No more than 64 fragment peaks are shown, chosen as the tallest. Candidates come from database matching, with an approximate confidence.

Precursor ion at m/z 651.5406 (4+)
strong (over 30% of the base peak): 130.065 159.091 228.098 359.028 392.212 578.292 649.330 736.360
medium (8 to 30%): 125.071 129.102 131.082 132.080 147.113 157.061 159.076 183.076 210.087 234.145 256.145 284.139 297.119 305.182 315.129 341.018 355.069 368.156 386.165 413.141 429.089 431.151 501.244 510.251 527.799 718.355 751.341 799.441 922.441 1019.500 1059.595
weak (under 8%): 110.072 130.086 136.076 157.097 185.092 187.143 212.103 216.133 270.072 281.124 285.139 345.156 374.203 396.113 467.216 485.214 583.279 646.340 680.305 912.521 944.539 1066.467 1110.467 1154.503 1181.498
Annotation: y7 736.360 | imm(W) 159.091 | y6 649.330 | y5 578.292 | y4 392.212 | b3-18 228.098 | int PW 284.139 | b2 159.076 | y9^2 510.251 | y8 922.441 | y1-18 129.102 | y2 234.145 | a2 131.082 | int PW-28 256.145 | y9 1019.500 | y3 305.182 | b4-18 315.129 | y1 147.113 | y9-18^2 501.244 | b5-18 386.165 | y7-18 718.355 | y2-18 216.133 | int VG 157.097 | int WSA 345.156 | y1-17 130.086 | y4-18 374.203 | imm(H) 110.072
Candidate: ASSSAASNNHQVGSGNDPWSAWSASK (0.90)
Modifications: none | Error: -3.8 ppm | Matched intensity: 64% | Cleavages seen: 10 of 25 | Protein: Sorting nexin-9 (SNX9, Q9Y5X1) | Location: 90-115 | Protein's organism: Homo sapiens | Precursor neutral mass: 2602.133 Da

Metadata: The sample analysed here came from Homo sapiens. Precursor fragmentation: HCD.